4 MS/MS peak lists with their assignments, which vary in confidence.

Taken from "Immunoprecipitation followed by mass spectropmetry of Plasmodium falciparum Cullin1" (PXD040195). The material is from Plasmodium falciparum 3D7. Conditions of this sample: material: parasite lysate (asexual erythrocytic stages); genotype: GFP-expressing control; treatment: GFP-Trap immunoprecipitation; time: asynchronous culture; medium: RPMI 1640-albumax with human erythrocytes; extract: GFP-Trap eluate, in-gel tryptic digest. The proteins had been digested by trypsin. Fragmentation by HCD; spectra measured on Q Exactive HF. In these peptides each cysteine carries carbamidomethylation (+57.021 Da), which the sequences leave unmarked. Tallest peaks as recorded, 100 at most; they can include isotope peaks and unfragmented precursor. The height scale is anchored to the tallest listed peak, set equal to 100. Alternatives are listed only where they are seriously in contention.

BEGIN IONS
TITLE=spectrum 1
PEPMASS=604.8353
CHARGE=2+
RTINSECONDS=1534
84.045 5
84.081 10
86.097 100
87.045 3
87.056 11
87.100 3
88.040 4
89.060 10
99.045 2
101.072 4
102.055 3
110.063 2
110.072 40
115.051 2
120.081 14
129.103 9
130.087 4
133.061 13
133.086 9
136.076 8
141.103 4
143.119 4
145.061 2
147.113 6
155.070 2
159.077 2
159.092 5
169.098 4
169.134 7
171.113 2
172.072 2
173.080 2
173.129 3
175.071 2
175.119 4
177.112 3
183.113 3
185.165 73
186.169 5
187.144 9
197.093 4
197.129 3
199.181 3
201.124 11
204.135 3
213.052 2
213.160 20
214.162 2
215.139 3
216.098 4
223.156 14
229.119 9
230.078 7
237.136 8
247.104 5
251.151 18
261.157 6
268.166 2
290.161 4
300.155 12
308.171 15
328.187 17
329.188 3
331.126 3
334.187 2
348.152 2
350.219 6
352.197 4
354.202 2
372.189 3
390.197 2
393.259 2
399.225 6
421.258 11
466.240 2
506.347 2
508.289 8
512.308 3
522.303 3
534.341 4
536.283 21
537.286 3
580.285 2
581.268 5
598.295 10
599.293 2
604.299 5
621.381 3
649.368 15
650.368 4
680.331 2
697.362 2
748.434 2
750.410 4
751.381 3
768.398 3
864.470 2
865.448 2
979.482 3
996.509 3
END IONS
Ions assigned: immonium L/I (86.097) | immonium N (87.056) | immonium L/I iso1 (87.100) | immonium D (88.040) | immonium H (110.072) | y1-H2O (115.051) | y1 (133.061) | internal AV-CO (143.119) | internal AV (171.113) | a2 (185.165) | a2 iso1 (186.169) | internal IT-CO (187.144) | internal IT-H2O (197.129) | internal LD-CO (201.124) | b2 (213.160) | b2 iso1 (214.162) | internal IT (215.139) | internal TN (216.098) | internal HI-CO (223.156) | internal LD (229.119) | y2-NH3 (230.078) | internal VH (237.136) | y2 (247.104) | internal HI (251.151) | internal DLA (300.155) | internal AVH (308.171) | b3 (328.187) | b3 iso1 (329.188) | y3-NH3 (331.126) | internal HIT-H2O (334.187) | y3 (348.152) | internal VHI (350.219) | internal HIT (352.197) | internal DLAV (399.225) | internal LAVH (421.258) | internal HITN (466.240) | b5 (512.308) | y5-H2O (580.285) | y5-NH3 (581.268) | y5 (598.295) | y5 iso1 (599.293) | y6-NH3 (680.331) | y6 (697.362) | b7 (748.434) | y7-NH3 (751.381) | y7 (768.398) | y9-NH3 (979.482) | y9 (996.509)
Potential peptides:
#1 VLDLAVHITNN (99%)
From protein: Glyceraldehyde-3-phosphate dehydrogenase (PF3D7_1462800, Q8IKK7) | Observed mass: 1207.656 Da

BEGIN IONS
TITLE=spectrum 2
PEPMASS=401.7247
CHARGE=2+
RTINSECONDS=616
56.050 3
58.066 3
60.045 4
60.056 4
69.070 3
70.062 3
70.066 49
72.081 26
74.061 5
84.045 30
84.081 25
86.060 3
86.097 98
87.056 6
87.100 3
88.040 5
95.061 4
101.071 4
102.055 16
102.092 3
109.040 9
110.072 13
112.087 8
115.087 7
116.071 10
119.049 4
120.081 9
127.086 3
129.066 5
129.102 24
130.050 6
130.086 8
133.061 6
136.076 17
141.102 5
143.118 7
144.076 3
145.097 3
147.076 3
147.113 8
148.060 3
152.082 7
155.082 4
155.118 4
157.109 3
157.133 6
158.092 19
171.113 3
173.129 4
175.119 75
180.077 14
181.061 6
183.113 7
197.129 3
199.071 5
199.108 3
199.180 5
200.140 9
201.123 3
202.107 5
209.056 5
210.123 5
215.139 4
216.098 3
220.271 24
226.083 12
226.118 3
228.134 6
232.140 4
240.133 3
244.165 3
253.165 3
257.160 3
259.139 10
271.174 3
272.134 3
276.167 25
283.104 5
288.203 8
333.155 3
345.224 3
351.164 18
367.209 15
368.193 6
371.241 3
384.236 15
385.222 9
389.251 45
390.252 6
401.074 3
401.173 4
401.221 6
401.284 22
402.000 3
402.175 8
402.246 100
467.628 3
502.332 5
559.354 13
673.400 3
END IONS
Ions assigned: immonium T (74.061) | immonium E-H2O (84.045) | immonium L/I (86.097) | immonium N (87.056) | immonium L/I iso1 (87.100) | a1 (102.055) | immonium R-NH3 (112.087) | y1-H2O (157.109) | y1-NH3 (158.092) | y1 (175.119) | a2 (216.098) | b2-H2O (226.083) | y2-NH3 (259.139) | y5-H2O++ (271.174) | y2 (276.167) | b3-H2O (283.104) | y3-H2O (371.241) | y3 (389.251) | y3 iso1 (390.252) | y4 (502.332) | y5 (559.354) | y6 (673.400)
Potential peptides:
#1 ENGLITR (99%)
From protein: Ornithine aminotransferase (OAT, Q6LFH8) | Observed mass: 801.435 Da

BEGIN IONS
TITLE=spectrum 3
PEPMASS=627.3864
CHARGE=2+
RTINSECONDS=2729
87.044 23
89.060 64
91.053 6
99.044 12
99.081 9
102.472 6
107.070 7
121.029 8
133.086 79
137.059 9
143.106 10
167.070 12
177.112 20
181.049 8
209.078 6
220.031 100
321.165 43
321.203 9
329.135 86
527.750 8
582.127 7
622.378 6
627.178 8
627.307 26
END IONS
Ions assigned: no assignments
Potential peptides: no confident match
Observed mass: 1252.758 Da

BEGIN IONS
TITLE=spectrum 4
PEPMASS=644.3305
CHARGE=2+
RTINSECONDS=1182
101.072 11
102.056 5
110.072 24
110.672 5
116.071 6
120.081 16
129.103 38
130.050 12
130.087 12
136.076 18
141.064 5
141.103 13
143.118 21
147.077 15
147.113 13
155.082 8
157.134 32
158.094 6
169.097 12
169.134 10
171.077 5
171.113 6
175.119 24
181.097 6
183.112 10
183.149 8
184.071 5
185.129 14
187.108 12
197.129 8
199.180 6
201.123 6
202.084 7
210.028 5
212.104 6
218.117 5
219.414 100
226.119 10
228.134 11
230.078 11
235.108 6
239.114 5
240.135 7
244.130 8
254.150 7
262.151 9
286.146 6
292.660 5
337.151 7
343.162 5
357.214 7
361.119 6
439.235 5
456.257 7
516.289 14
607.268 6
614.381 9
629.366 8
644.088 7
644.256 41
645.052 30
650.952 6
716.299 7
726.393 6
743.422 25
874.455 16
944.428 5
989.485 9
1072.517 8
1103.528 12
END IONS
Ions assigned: immonium Q (101.072) | a2 (157.134) | y1-NH3 (158.094) | y1 (175.119) | b2 (185.129) | internal LND (343.162) | internal NDM (361.119) | y4 (516.289) | y5 (629.366) | y6-NH3 (726.393) | y6 (743.422) | y7 (874.455) | y8 (989.485) | y9 (1103.528)
Potential peptides:
#1 ALNDMNINVQR (98%)
From protein: Glutamine synthetase, putative (PF3D7_0922600, C0H551) | Observed mass: 1286.646 Da